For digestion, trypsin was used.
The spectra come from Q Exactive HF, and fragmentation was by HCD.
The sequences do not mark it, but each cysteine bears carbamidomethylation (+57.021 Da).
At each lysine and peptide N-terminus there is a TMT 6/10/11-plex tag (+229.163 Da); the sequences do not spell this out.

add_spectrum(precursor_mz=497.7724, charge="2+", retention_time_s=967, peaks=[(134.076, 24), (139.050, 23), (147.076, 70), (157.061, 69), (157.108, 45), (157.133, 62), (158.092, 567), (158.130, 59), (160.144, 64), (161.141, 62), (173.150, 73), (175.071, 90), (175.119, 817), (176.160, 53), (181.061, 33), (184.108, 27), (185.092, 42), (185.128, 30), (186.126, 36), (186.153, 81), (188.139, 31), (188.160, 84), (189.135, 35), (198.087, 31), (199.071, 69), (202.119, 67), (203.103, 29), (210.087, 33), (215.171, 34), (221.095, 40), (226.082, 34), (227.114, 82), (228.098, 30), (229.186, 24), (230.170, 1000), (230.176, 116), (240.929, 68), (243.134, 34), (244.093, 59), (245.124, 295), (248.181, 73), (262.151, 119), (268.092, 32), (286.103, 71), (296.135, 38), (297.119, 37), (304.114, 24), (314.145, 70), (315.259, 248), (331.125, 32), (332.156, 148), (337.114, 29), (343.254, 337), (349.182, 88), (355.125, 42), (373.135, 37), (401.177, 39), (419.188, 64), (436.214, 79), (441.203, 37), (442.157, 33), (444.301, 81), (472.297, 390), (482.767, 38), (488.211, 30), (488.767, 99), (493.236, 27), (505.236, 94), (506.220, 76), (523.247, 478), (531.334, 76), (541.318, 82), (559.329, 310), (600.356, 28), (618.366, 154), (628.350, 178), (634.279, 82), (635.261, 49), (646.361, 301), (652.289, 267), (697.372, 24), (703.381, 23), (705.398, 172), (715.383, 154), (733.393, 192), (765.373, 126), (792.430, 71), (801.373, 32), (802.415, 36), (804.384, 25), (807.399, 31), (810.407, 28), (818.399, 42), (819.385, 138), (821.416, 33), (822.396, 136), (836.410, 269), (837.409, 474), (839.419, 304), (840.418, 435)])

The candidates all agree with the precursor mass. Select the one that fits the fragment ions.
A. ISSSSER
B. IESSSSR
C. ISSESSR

Best fit: B
Per candidate, the matched b and y ions number 3 for A, 11 for B and 7 for C.

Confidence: secure
Fragment annotation: 147.076 int. SS-28; 157.061 int. SS-18; 157.108 y1-18; 158.092 y1-17; 175.071 int. SS; 175.119 y1; 230.170 intact tag; 245.124 y2-17; 262.151 y2; 286.103 int. ESS-18; 304.114 int. ESS; 315.259 a1; 332.156 y3-17; 343.254 b1; 349.182 y3; 419.188 y4-17; 436.214 y4; 444.301 a2; 472.297 b2; 488.767 precursor-18(2+); 505.236 y5-18; 506.220 y5-17; 523.247 y5; 531.334 a3; 541.318 b3-18; 559.329 b3; 618.366 a4; 628.350 b4-18; 634.279 y6-18; 635.261 y6-17; 646.361 b4; 652.289 y6; 705.398 a5; 715.383 b5-18; 733.393 b5; 802.415 b6-18